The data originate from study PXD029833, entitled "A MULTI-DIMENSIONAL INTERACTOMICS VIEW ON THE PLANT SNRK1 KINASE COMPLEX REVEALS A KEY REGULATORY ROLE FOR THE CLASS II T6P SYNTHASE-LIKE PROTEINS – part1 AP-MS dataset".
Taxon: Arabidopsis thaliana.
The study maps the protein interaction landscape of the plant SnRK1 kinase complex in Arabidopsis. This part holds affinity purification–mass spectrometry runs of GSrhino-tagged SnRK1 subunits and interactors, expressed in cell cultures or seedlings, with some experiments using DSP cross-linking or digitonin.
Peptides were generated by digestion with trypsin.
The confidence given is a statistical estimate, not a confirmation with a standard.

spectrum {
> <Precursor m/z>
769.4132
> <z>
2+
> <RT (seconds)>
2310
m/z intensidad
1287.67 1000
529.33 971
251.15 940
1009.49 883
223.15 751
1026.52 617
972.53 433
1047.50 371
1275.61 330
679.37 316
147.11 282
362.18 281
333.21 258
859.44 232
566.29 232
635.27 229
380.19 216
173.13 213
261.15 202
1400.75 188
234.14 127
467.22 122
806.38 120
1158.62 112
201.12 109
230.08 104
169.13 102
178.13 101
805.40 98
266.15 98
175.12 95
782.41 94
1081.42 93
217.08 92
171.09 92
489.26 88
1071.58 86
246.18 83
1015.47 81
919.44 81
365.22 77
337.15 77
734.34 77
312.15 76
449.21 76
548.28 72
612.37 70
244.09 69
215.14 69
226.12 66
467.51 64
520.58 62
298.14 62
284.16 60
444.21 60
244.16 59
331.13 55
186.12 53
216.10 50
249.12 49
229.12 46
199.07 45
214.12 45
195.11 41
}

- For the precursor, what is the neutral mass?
  It comes to 1536.812 Da, via (m/z − 1.00728) × 2.

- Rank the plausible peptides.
  HLESVLTNDPVSVK [high, 99%]

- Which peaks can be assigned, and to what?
  y1 +K at 147.11, y2 +V at 246.18, y3 +S at 333.21, y5 +PV at 529.33, y8 +TND at 859.44, y9 +L at 972.53, y11 +SV at 1158.62, y12 +E at 1287.67, y13 +L at 1400.75, b2 +HL at 251.15, b3 +E at 380.19, b4 +S at 467.22, b5 +V at 566.29, b6 +L at 679.37, b9 +TND at 1009.49, b3-H2O at 362.18, b4-H2O at 449.21, b5-H2O at 548.28, b12-NH3 at 1275.61, a2 at 223.15, int(ES-H2O) at 199.07, int(LT) at 215.14, int(TN) at 216.10, int(ES) at 217.08, int(PVS-H2O) at 266.15, int(PVS) at 284.16, int(DPV) at 312.15, int(LTND) at 444.21

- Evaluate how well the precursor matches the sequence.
  Using the theoretical m/z of 769.4147, one obtains an error of -1.9 ppm.

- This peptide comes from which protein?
  Alpha,alpha-trehalose-phosphate synthase [UDP-forming] 5 (TPS5, O23617), residues 730 to 743; number of other genes with the same peptide: 1.